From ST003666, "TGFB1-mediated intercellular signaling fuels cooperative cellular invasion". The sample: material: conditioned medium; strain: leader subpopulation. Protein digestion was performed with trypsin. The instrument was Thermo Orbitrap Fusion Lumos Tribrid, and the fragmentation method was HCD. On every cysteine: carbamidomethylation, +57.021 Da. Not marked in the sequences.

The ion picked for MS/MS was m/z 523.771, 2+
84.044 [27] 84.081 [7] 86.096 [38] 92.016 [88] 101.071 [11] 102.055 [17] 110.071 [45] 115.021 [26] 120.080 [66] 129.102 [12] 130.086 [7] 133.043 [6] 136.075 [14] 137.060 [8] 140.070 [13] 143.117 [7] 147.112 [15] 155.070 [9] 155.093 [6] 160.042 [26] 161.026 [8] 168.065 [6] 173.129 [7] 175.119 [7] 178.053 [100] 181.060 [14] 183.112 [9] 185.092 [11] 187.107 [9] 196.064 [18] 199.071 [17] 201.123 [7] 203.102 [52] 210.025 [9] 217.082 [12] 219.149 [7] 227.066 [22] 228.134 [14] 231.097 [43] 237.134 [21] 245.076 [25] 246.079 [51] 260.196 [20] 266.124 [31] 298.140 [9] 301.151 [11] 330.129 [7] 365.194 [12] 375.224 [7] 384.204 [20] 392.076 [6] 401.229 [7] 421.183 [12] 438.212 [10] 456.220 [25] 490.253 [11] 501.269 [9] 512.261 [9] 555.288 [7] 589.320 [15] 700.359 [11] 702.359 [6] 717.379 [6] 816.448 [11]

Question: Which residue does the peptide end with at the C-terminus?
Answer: Lysine (K).

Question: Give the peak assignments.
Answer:
203.102 → a2
231.097 → b2
86.096 → immonium L/I
84.044 → immonium E-18
260.196 → y2
102.055 → immonium E
147.112 → y1
589.320 → y5
129.102 → y1-18
700.359 → y6-17
490.253 → y4
101.071 → immonium Q
816.448 → y7
84.081 → immonium K-17
130.086 → y1-17
375.224 → y3
717.379 → y6

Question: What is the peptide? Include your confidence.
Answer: TEVQVDDIK (very strong)

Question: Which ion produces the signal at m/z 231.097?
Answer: At m/z 231.097 the ion is b2, which denotes the first 2 residues (TE), charge 1+.

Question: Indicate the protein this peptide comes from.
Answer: RuvB-like 2 (RUVBL2, Q9Y230), residues 419 to 427.

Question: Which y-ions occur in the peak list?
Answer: y1, y2, y3, y4, y5, y6 and y7.

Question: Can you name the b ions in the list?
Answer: b2.